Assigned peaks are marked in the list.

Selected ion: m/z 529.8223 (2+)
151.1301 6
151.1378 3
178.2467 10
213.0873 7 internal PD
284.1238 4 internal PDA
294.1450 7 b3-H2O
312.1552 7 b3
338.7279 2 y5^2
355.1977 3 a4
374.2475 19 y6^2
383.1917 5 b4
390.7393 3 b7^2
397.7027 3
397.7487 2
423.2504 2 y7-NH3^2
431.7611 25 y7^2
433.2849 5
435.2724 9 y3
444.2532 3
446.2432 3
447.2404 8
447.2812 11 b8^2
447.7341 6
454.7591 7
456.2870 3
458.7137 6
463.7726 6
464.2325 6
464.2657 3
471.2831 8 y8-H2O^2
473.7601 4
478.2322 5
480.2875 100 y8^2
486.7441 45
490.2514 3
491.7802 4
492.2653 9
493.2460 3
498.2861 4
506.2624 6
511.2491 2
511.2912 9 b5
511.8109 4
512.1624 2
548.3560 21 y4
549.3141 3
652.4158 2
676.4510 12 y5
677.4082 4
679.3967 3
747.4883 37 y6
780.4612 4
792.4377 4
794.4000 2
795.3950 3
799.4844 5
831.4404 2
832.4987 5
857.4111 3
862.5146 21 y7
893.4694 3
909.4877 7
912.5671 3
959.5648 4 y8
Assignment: VPDAKIRIF
Estimated confidence: 99%
Formula: C50H83N13O12
Calculated monoisotopic mass: 1057.6284 Da
Precursor error: +1.5 ppm
Explained intensity: 58%
Bonds covered: 8 of 8
Measured neutral mass: 1057.630 Da
Order not fixed by the main ion series: none

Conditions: Organism of origin: Homo sapiens. Sample conditions: material: CD34-enriched hematopoietic progenitor cells from mobilized blood; clinical group: benign (no hematological malignancy); extract: HLA class I peptides (W6/32 immunoaffinity); method: nano-LC-MS/MS, Orbitrap Fusion Lumos, CID, positive. The workflow contained no protease digestion step. Fragmented by CID.